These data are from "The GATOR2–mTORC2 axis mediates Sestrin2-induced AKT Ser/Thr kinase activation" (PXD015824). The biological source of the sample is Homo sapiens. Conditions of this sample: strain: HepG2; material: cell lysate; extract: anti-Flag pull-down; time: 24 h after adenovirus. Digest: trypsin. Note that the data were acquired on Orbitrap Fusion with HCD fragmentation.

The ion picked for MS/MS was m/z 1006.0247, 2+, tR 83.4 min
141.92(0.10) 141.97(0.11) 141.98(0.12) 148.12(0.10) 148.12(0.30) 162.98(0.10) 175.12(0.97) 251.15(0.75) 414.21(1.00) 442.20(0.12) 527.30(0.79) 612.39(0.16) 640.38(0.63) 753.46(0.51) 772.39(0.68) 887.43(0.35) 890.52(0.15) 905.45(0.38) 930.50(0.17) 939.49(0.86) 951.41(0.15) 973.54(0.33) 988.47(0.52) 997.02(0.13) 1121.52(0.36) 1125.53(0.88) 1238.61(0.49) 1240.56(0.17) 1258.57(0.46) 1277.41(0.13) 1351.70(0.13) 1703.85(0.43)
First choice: LHYLLLHTDGPLASSW[Dioxidation]R
Est. probability: 80%
Next best: none
Measured neutral mass: 2010.035 Da
Peak assignments: b3 414.21; y1 175.12; b4 527.30; b2 251.15; b5 640.38; b6 753.46; y11 1258.57; y8 905.45; y10 1121.52; y8-H2O 887.43; y11-H2O 1240.56; a5 612.39; b7 890.52; precursor-H2O++ 997.02